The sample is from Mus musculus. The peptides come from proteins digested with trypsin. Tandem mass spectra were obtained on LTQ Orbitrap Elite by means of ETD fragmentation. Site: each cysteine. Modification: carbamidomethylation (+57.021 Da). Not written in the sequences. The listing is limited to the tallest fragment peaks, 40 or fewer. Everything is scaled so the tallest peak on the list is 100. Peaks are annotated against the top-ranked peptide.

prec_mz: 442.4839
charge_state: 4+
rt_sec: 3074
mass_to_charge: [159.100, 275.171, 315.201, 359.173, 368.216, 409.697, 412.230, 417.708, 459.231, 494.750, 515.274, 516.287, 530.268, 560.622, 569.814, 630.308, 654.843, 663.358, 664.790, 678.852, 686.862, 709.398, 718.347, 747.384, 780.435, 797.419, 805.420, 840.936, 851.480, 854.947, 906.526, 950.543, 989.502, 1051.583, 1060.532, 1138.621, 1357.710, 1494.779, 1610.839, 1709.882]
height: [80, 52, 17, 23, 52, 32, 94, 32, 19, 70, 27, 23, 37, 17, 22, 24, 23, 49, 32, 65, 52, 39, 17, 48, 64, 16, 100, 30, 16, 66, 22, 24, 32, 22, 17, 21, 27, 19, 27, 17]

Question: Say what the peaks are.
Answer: 159.10 = z1 +R | 315.20 = z2 +R | 630.31 = z5 +DEA | 359.17 = z6(2+) +S | 409.70 = z7(2+) +T | 459.23 = z8(2+) +V | 494.75 = z9(2+) +A | 530.27 = z10(2+) +A | 678.85 = z13(2+) +TPV | 747.38 = z14(2+) +H | 560.62 = z16(3+) +SV | 275.17 = c3 +ASV | 412.23 = c4 +H | 709.40 = c7 +TPV | 780.44 = c8 +A | 851.48 = c9 +A | 950.54 = c10 +V | 1051.58 = c11 +T | 1138.62 = c12 +S | 569.81 = c12(2+) | 805.42 = c16(2+) | 516.29 = z4+H | 718.35 = z6+H | 989.50 = z9+H | 1060.53 = z10+H | 1357.71 = z13+H

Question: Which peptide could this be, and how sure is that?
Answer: ASVHTPVAAVTSDEARR 99%

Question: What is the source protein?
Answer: Arf-GAP with coiled-coil, ANK repeat and PH domain-containing protein (Acap2, A0A338P6P6), residues 544 to 560.

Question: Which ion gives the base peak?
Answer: The identity of the m/z 805.420 peak is c16(2+): the first 16 residues (ASVHTPVAAVTSDEAR), charge 2+.

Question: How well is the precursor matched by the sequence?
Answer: Expected m/z 442.4841; deviation -0.3 ppm.